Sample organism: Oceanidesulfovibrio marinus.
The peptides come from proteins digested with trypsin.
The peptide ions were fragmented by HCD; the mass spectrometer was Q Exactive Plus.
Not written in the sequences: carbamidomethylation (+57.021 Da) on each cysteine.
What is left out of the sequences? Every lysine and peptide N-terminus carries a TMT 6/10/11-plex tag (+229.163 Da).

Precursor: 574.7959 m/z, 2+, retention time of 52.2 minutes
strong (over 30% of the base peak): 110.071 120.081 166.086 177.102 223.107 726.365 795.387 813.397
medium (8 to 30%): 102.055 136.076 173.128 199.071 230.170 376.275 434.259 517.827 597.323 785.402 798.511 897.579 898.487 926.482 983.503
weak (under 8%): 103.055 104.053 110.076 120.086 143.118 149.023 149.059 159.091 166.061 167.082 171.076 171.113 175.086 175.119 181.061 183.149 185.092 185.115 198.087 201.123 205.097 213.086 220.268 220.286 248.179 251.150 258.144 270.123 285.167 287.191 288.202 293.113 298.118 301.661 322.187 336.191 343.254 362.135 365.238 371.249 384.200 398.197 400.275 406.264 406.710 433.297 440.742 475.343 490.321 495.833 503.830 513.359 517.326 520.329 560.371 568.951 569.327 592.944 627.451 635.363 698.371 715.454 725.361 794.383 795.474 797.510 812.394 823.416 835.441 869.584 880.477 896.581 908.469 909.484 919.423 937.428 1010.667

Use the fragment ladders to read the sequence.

The precursor has m/z 574.7959 and charge 2+, which gives a neutral mass of 1147.577 Da.

Beginning at water plus a proton (19.018), read the y ions from the C-terminus:
y1 166.086: +147.068 = F
y2 223.107: +57.021 = G
y3 336.191: +113.084 = L/I
Step from the final y ion to the whole peptide (MH+): 812.39 = residues not identified by this step

In the b series, reading runs from the N-terminus and begins at a proton (1.007):
b1 287.191: +286.184 = G with the terminal +229.16
b2 434.259: +147.068 = F
b3 597.323: +163.064 = Y
b4 726.365: +129.042 = E
b5 813.397: +87.032 = S
b6 926.482: +113.085 = L/I
b7 983.503: +57.021 = G
Step from the final b ion to the whole peptide (MH+ - H2O): 147.07 = F

So the match is GFYESLGF, and its mass works out to 1147.575 Da. Telling L from I takes more than these masses.

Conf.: 0.99
Interpreted peaks: 166.086 [y1], 120.081 [imm. F], 223.107 [y2], 813.397 [b5], 726.365 [b4], 795.387 [b5-H2O], 597.323 [b3], 434.259 [b2], 136.076 [imm. Y], 230.170 [tag ion], 983.503 [b7], 898.487 [a6], 102.055 [imm. E], 785.402 [a5], 926.482 [b6], 173.128 [int. SL-CO], 698.371 [a4], 171.113 [int. LG], 569.327 [a3], 287.191 [b1], 201.123 [int. SL], 908.469 [b6-H2O], 406.264 [a2], 205.097 [y2-H2O], 258.144 [int. SLG], 336.191 [y3], 143.118 [int. LG-CO], 293.113 [int. YE]